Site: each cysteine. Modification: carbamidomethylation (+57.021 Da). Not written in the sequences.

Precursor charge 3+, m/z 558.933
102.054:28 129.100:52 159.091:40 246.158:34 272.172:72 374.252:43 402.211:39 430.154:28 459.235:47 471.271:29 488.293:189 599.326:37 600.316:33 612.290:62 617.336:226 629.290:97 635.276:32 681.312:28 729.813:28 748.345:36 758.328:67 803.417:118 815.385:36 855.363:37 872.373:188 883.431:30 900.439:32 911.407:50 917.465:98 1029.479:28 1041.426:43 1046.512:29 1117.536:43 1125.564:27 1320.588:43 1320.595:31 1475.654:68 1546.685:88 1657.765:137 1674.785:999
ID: KANEDAENWENKAR (confident, 99%)
Molecular formula: C69H107N23O26 | Theoretical neutral mass: 1673.7758 Da | Matched intensity: 82% | Cleavages seen: 11 of 13 | Precursor neutral mass: 1673.777 Da
Peak labels:
y2 +AR	246.158
y3 +K	374.252
y4 +N	488.293
y5 +E	617.336
y6 +W	803.417
y6^2+	402.211
y7 +N	917.465
y7^2+	459.235
y8 +E	1046.512
y9 +A	1117.536
y11^2+ +ED	681.312
y12 +N	1475.654
y13 +A	1546.685
b6	629.290
b7 +E	758.328
b8 +N	872.373
y4-17	471.271
y5-18	599.326
y5-17	600.316
y7-17	900.439
y8-17	1029.479
y12-17^2+	729.813
b8-17	855.363
b9-17	1041.426
p	1674.785
internal ANED	430.154
imm. E	102.054
imm. W	159.091

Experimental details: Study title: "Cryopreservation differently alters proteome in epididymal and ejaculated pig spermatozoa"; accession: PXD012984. Material from Sus scrofa domesticus was analysed. Conditions of this sample: material: spermatozoa. Protein cleavage by trypsin. Tandem mass spectra were obtained on TripleTOF 5600.